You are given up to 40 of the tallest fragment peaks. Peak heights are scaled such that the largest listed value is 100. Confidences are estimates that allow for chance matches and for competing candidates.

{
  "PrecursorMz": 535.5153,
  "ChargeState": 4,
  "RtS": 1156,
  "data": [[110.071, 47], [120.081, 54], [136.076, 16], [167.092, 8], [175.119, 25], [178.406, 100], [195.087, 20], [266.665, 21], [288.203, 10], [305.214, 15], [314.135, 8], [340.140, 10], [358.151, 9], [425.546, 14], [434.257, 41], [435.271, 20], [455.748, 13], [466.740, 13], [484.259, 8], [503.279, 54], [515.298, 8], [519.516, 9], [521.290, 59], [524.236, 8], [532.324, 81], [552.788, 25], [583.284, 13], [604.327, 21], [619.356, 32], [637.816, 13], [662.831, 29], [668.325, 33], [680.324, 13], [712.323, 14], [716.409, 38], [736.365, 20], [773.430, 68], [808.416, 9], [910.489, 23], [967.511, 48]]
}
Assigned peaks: 532.32 [y4], 773.43 [y7], 521.29 [b2], 120.08 [Imm-F], 503.28 [b2-18], 967.51 [y9], 110.07 [Imm-H], 434.26 [b1], 716.41 [y6], 668.33 [b3], 619.36 [y5], 662.83 [y12(2+)], 552.79 [y10(2+)], 175.12 [y1], 910.49 [y8], 604.33 [b3-64], 266.67 [y4(2+)], 435.27 [y3], 736.37 [y13(2+)], 195.09 [HG internal], 136.08 [Imm-Y], 305.21 [intact tag], 712.32 [b10(2+)], 455.75 [y8(2+)], 288.20 [y2], 808.42 [b5-64], 358.15 [GYH internal], 519.52 [precursor-64(4+)], 484.26 [y9(2+)], 515.30 [y4-17], 167.09 [HG-28 internal]
Call: (tmtpro)-ESM(ox)FGYHGHGPSPFLR
P(correct): 0.99
PTMs: a TMTpro tag on the N-terminus and oxidation on M3
Chemical formula: C91[13C]7H140N24[15N]2O26S
Calculated mass: 2138.0328 Da
Mass error: -0.3 ppm
Backbone bonds with an ion: 14 of 15
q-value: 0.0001
Protein's organism: Homo sapiens
Order not shown by the fragments: G5-Y6

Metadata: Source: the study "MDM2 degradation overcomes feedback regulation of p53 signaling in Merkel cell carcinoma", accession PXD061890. Sample from Homo sapiens. Protease for the digest: trypsin. Precursors were fragmented using HCD; instrument: Orbitrap Fusion Lumos.